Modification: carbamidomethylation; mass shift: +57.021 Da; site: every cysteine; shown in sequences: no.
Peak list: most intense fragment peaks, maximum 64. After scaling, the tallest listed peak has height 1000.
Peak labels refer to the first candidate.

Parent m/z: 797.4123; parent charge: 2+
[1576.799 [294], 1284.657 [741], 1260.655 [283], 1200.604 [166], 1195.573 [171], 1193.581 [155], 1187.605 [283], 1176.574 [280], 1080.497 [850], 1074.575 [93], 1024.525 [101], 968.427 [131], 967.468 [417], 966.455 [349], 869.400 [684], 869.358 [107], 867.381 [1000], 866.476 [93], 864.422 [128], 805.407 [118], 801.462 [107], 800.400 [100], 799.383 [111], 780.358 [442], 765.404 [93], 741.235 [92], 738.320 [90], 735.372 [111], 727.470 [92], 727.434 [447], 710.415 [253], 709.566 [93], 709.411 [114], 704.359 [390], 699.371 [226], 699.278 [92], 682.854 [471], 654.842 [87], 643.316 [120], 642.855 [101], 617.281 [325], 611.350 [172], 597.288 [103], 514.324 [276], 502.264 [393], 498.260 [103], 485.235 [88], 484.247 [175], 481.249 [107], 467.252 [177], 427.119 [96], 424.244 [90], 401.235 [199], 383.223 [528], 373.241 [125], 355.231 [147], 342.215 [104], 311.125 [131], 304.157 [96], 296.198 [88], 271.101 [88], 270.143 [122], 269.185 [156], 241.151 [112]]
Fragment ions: 304.16 = y2 +RE | 502.26 = y4 +PT | 617.28 = y5 +D | 780.36 = y6 +Y | 867.38 = y7 +S | 966.46 = y8 +V | 1080.50 = y9 +N | 1193.58 = y10 +L | 597.29 = y10^2+ | 704.36 = y12^2+ +TL | 401.24 = b4 | 514.32 = b5 +L | 727.43 = b7 +NV | 484.25 = y4-H2O | 485.24 = y4-NH3 | 1176.57 = y10-NH3 | 270.14 = b3-H2O | 383.22 = b4-H2O | 611.35 = b6-NH3 | 709.41 = b7-H2O | 710.42 = b7-NH3
Proposed peptide: SVTLLNVSYDPTRE
Reliability: confident
Could also be: none close
Modified residues: none
Chemical formula: C69H112N18O25
Mass error: +3.4 ppm
Explained intensity: 48%
Bond coverage: 9 of 13
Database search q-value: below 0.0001
From protein: ABC-type sulfate transport system, periplasmic component (CCNA_00288, A0A0H3C475)
Position in protein: 40-53
Taxon: Caulobacter vibrioides
Order not fixed by the main ion series: S1-V2, T3-L4, P11-T12, R13-E14

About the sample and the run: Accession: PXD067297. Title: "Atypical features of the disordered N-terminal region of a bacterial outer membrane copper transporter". organism=Caulobacter vibrioides NA1000. Sample details: strain: NA1000; medium: PYE. The protease here was trypsin. MS used: timsTOF Pro.